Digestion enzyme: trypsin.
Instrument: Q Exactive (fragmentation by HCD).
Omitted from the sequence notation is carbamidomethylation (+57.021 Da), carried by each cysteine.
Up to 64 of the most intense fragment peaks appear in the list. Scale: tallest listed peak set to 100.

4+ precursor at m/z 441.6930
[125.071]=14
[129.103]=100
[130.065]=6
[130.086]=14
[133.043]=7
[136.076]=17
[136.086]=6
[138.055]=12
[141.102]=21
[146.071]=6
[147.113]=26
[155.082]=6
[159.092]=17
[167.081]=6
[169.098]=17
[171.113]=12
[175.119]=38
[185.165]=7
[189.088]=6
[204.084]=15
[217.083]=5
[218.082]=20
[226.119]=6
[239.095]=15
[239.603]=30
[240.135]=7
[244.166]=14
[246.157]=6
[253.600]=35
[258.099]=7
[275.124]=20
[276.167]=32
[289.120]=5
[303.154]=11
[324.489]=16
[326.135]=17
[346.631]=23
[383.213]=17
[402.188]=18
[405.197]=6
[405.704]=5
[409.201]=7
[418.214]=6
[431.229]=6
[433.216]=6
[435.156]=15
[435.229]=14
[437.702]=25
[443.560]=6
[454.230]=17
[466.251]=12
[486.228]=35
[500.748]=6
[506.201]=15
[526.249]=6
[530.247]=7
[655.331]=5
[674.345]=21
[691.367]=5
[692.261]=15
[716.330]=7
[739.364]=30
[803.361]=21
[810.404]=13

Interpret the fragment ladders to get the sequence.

The precursor ion (m/z 441.6930, charge 4+) has a neutral mass of 1762.743 Da.

Reading the y ions from the C-terminus, with water plus a proton (19.018) as the start:
y1 175.119: +156.101 = R
y2 246.157: +71.038 = A
y3 383.213: +137.056 = H
y4 530.247: +147.034 = M(+15.99)
y5 716.330: +186.083 = W
y6 803.361: +87.031 = S
From the final y ion to the whole peptide (MH+): 960.39 = a gap (residues unknown)

b series read N-terminus first; origin at a proton (1.007):
b2 275.124: +274.117 = possibly H + H
b3 435.156: +160.032 = C(+57.02)
b4 506.201: +71.045 = A
b(n) 692.261: +186.060 = maybe W, or A + D, or E + G; order not shown

The complement of y 803.361 lies 269.14 from b 692.261: a gap (residues unknown)

Combined: <274.117>CA<186.060><269.14>SWM[+15.9949]HAR. These steps give only the mass of each gap.

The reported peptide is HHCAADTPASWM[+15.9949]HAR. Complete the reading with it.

274.117: HH, 274.118 by calculation
186.060: AD, 186.064 by calculation
269.14: TPA, 269.138 by calculation
Total: 1762.742 Da calculated, 1762.743 Da from the precursor.

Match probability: 0.99
Peak labels:
- 133.043: Imm-C(cam)
- 159.092: Imm-W
- 175.119: y(1)
- 218.082: b(3)++
- 246.157: y(2)
- 253.600: b(4)++
- 275.124: b(2)
- 289.120: b(5)++
- 324.489: y(8)+++
- 346.631: b(6)++
- 383.213: y(3)
- 402.188: y(6)++
- 405.704: y(7)-CH4SO++
- 435.156: b(3)
- 437.702: y(7)++
- 454.230: y(8)-CH4SO++
- 466.251: y(4)-CH4SO
- 486.228: y(8)++
- 506.201: b(4)
- 530.247: y(4)
- 692.261: b(6)
- 716.330: y(5)
- 739.364: y(6)-CH4SO
- 803.361: y(6)
- 810.404: y(7)-CH4SO